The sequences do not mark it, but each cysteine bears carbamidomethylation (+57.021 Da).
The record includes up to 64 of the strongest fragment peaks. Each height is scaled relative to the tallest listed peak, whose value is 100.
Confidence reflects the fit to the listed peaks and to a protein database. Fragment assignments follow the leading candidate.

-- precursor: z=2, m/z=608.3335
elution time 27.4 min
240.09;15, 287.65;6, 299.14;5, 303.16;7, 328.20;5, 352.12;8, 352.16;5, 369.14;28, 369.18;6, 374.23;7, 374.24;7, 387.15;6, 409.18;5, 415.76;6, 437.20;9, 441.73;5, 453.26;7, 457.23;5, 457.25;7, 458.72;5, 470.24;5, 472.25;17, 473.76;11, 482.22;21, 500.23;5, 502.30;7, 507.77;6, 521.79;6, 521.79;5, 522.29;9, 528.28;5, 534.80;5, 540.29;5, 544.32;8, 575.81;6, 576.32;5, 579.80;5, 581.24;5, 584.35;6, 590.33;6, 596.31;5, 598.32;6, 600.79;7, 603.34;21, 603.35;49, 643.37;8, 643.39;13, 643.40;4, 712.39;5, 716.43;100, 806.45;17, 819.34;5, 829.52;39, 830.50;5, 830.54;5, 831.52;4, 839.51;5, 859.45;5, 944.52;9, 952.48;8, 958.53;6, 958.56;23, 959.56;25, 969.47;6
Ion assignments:
374.24  y_3
502.30  y_4
603.35  y_5
716.43  y_6
829.52  y_7
958.56  y_8
387.15  b_3
500.23  b_4
534.80  y_9-H2O²⁺
240.09  b_2-H2O
369.14  b_3-H2O
482.22  b_4-H2O
952.48  b_8-H2O
959.56  y_8 13C
Best match: EQEIITQQVK - high
Elemental formula: C52H90N14O19
Error: +1.5 ppm
Explained intensity: 49%
Backbone bonds with an ion: 6 of 9
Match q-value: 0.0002
Protein: Band 7 domain-containing protein (NEF87_004764, A0ABY6I1A3)
Location: 232-241

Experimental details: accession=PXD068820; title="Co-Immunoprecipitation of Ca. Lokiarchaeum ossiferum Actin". The sample was sourced from Candidatus Lokiarchaeum ossiferum. Sample details: material: formaldehyde-crosslinked cell lysate; treatment: IgG beads (control); extract: immunoprecipitation, on-bead digest. Protease: trypsin. For these measurements the instrument was timsTOF HT.